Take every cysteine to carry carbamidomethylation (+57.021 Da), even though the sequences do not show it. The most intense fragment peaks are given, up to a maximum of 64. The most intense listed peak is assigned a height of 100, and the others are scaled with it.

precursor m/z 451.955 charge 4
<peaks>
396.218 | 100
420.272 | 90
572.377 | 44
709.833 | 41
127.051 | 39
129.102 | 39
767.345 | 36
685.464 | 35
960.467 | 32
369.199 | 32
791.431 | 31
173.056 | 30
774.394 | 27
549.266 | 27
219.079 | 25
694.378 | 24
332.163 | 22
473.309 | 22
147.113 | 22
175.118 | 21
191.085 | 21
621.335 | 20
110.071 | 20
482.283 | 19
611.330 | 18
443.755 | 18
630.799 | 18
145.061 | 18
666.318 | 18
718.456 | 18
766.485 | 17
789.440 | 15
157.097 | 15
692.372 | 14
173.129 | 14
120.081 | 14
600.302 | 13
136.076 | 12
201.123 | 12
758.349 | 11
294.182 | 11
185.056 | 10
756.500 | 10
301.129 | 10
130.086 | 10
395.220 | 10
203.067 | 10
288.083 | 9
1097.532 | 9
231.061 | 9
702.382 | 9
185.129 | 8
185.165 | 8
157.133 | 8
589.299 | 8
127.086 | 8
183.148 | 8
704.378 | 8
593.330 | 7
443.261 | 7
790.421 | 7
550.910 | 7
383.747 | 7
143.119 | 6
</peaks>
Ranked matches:
- VGDDSAYHWYELGHR (confidence 99%)
Mods: none
Formula: C81H109N23O25
Monoisotopic mass: 1803.7965 Da
Cleavages seen: 12 of 14
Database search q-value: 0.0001
From protein: Aspartyl/asparaginyl beta-hydroxylase-like (LOC118290937, A0A8D3D792)
Residues: 813-827
Order not shown by the fragments: V1-G2, G13-H14
Ion assignments:
  110.071 immonium H
  129.102 a2
  136.076 immonium Y
  157.097 b2
  175.118 y1
  288.083 GDD internal
  369.199 y3
  482.283 y4
  549.266 y8^2
  611.330 y5
  630.799 y9^2
  666.318 y10^2
  709.833 y11^2
  758.349 y12-H2O^2
  767.345 y12^2
  774.394 y6
  960.467 y7
  1097.532 y8
Apparently also in the isolation window: M[+15.9949]ALVGLGVK (2+), giving y1 147.113, b2 219.079, b3 332.163, y5 473.309, y6 572.377, y7 685.464, y8 756.500

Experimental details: Species of origin: Scophthalmus maximus. Recorded for this sample: material: liver lipid droplets; time: 48 hours post-injection; treatment: PBS injection (control). Digestion: trypsin. The peptide ions were fragmented by HCD; the mass spectrometer was Q Exactive HF.